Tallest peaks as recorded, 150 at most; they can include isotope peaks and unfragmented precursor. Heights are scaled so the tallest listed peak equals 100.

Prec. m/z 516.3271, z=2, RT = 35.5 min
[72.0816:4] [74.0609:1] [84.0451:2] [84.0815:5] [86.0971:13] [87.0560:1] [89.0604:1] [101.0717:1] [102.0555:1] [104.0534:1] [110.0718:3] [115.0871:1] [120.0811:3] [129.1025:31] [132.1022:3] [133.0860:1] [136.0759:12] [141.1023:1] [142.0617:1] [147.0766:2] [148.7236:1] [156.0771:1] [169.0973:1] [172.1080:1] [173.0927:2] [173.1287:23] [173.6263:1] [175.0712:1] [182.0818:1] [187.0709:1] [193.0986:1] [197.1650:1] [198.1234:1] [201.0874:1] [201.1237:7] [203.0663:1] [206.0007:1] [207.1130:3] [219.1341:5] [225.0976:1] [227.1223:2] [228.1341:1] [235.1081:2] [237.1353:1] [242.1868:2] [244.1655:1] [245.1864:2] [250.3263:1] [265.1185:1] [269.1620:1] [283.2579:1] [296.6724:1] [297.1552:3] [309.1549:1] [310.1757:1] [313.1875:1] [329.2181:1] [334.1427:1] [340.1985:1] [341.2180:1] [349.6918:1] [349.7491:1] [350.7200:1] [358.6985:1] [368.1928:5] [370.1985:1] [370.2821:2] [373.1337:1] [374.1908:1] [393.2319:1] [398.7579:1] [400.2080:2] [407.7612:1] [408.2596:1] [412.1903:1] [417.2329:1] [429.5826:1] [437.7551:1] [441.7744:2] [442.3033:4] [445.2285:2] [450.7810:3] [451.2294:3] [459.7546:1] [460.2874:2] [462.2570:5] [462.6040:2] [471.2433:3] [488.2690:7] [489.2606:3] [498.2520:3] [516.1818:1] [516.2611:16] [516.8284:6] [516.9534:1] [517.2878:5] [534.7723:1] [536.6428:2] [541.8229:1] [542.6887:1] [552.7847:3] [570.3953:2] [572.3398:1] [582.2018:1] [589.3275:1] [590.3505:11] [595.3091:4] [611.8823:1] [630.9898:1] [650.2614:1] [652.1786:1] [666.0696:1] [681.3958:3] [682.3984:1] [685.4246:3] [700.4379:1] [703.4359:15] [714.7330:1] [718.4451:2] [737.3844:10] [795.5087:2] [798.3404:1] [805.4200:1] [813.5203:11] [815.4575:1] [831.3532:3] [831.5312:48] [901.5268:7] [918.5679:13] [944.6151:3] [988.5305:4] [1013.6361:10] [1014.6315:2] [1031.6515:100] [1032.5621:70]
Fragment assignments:
immonium K-17: 84.0815
immonium L/I: 86.0971
y1: 132.1022
a2: 173.1287
b2: 201.1237
y2: 219.1341
b3: 329.2181
b6^2+: 349.7491
int KLK: 370.2821
b8-18^2+: 441.7744
b4: 442.3033
y4-17: 445.2285
b8^2+: 450.7810
y4: 462.2570
b5: 570.3953
y5-18: 572.3398
y5: 590.3505
y6-18: 685.4246
y6: 703.4359
b7-18: 795.5087
b7: 813.5203
y7: 831.5312
y8: 944.6151
parent: 1031.6515
Suggested sequence: SLKLKKDSL (99%)
Share of listed intensity explained: 47%; Cleavages seen: 8 of 8; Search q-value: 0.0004; Protein: FYN-binding protein 1 (FYB1, O15117); Residues: 573-581; Taxon: Homo sapiens; Stretches of unproven order: none

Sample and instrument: Source organism: Homo sapiens. Sample details: material: lung tumor tissue; clinical group: non-small cell lung carcinoma; extract: MHC class I immunoprecipitation (W6/32), eluted peptides. The experiment did not involve protease digestion of the sample. MS/MS acquired on orbitrap.